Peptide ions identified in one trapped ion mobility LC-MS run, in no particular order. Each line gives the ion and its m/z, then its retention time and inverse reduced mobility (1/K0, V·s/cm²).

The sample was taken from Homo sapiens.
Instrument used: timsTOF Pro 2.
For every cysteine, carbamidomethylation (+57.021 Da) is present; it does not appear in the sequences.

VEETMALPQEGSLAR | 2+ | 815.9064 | 61.5 min | 1.084
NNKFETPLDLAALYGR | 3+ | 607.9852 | 81.7 min | 0.926
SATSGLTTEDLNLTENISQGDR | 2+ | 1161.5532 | 72.4 min | 1.253
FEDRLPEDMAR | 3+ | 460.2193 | 51.5 min | 0.798
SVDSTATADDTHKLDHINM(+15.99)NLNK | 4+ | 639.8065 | 43.3 min | 0.935
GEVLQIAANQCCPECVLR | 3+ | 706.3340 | 71.3 min | 0.898
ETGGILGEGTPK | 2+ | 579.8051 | 46.1 min | 0.937
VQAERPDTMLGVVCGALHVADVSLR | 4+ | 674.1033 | 92.1 min | 0.992
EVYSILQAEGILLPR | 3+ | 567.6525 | 96.5 min | 0.894
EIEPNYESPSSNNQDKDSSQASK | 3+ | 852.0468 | 34.7 min | 0.976
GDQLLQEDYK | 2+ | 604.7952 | 48.8 min | 0.951
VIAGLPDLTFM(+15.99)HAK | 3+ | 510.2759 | 71.7 min | 0.862
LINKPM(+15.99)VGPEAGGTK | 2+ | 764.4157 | 36.6 min | 1.050
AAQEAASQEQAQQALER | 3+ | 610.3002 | 41.4 min | 0.918
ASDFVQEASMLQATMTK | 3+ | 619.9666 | 82.5 min | 0.897
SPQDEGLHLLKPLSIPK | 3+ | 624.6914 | 69.7 min | 0.910
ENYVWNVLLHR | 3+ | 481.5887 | 78.6 min | 0.794
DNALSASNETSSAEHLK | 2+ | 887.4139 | 42.4 min | 1.168
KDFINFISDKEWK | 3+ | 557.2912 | 68.7 min | 0.866
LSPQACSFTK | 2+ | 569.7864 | 40.9 min | 0.915
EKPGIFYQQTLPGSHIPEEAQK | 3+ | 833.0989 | 59.9 min | 1.038
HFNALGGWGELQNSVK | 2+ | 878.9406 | 69.5 min | 1.119
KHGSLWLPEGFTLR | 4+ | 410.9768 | 71.5 min | 0.792
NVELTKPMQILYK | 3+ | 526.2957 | 66.8 min | 0.837
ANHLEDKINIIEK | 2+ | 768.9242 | 48.2 min | 1.108
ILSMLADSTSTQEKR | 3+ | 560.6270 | 51.9 min | 0.879
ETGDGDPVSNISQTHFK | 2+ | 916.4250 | 53.1 min | 1.118
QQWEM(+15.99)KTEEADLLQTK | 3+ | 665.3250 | 55.6 min | 0.942
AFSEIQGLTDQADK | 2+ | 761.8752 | 61.8 min | 1.049
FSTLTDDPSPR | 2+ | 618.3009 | 46.9 min | 0.974
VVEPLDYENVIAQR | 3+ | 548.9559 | 74.2 min | 0.849
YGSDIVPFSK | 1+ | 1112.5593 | 60.1 min | 1.421
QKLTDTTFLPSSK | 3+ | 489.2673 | 53.5 min | 0.801
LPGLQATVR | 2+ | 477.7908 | 52.5 min | 0.855
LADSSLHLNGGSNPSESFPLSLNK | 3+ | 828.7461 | 76.7 min | 0.996
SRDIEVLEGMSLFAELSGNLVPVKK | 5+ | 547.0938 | 101.4 min | 0.866
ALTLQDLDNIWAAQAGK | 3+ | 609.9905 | 93.0 min | 0.891
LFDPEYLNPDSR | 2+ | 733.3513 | 69.7 min | 1.020
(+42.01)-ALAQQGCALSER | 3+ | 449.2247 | 37.8 min | 0.771
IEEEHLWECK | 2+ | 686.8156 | 47.3 min | 0.997
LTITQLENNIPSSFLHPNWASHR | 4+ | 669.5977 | 88.6 min | 0.908
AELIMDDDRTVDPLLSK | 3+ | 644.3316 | 73.6 min | 0.887
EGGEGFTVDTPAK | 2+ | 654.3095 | 47.7 min | 0.974
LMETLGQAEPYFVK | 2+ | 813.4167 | 75.4 min | 1.093
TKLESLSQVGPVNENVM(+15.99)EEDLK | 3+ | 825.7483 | 62.5 min | 0.992
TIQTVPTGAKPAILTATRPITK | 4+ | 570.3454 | 59.6 min | 0.926
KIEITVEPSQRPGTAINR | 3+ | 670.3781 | 48.9 min | 0.933
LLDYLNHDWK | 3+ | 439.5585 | 64.7 min | 0.797